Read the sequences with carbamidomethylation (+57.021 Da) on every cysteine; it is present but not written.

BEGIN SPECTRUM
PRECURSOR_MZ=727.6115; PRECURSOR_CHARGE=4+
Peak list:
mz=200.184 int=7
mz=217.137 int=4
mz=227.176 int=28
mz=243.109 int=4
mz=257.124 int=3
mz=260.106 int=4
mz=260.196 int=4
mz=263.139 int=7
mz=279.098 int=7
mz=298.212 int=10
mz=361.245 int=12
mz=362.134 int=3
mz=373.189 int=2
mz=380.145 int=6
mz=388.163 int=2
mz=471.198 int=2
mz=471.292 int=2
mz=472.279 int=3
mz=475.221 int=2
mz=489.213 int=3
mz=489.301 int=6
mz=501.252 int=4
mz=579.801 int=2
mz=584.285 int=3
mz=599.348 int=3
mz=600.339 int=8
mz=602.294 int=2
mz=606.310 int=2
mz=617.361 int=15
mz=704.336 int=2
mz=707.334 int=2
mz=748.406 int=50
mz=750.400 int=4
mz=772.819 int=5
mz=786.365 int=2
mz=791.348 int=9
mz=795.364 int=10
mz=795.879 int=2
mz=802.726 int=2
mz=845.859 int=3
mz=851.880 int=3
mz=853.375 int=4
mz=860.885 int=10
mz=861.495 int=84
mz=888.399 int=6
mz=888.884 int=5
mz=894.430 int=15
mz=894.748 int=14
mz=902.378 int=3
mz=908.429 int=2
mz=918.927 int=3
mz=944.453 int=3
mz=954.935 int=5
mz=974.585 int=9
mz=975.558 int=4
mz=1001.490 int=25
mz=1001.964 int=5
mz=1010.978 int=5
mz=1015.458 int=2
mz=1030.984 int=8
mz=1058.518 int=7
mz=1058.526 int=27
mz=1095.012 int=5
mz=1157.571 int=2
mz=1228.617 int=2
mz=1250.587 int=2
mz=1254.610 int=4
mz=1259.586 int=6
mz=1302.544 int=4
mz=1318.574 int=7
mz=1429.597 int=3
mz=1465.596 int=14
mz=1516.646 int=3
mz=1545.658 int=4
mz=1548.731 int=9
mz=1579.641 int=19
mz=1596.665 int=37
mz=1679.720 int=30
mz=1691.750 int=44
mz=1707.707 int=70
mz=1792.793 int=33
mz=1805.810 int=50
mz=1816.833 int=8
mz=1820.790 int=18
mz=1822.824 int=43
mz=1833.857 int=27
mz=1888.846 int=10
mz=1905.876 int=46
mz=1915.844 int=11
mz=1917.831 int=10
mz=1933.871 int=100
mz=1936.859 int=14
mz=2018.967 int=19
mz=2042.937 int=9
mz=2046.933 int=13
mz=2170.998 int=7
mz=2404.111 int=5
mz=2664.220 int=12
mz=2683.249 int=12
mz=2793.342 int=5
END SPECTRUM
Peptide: LLYDTLQNILMGYDNQIIMQQTLK + a calcium ion in place of two protons (+37.947 Da) (site open)
Reliability: 0.90
Alternatives: nothing close
Protein match: Biotin carboxylase (SMACR_09567, A0A8S8ZG96)
Location: 796-819
Organism: Sordaria macrospora
Fragment assignments:
227.176  b2
243.109  internal QN
257.124  internal QQ
260.106  internal MQ
260.196  y2
279.098  internal YD
361.245  y3
362.134  internal YDT-H2O
373.189  internal IMQ
380.145  internal YDT
388.163  internal MQQ
471.292  y4-H2O
472.279  y4-NH3
489.213  internal MQQT
489.301  y4
599.348  y5-H2O
600.339  y5-NH3
606.310  b5
617.361  y5
748.406  y6
786.365  y13-H2O++
795.364  y13++
851.880  y14-H2O++
860.885  y14++
861.495  y7
908.429  y15-H2O++
974.585  y8
1030.984  y17++
1095.012  y18++
1250.587  y21-H2O++
1259.586  y21++
1691.750  b14
1805.810  b15
1816.833  y15-NH3
1833.857  y15
1905.876  a16
1915.844  b16-H2O
1933.871  b16
2042.937  y17-H2O
2046.933  b17
2170.998  y18-H2O
2664.220  y22-NH3

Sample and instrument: Sample source (organism): Sordaria macrospora. Experimental condition: material: mycelium; medium: Sordaria Westergaard's medium with 50 nM biotin and 40 mg/L arginine; time: 4 days growth; treatment: biotin boost 10 µM, 30 min; extract: biotin affinity purification (Strep-Tactin). The protein sample was treated with trypsin for digestion. The spectra were recorded on Q Exactive HF. Charge deconvolution was applied to those fragments whose charge was readable.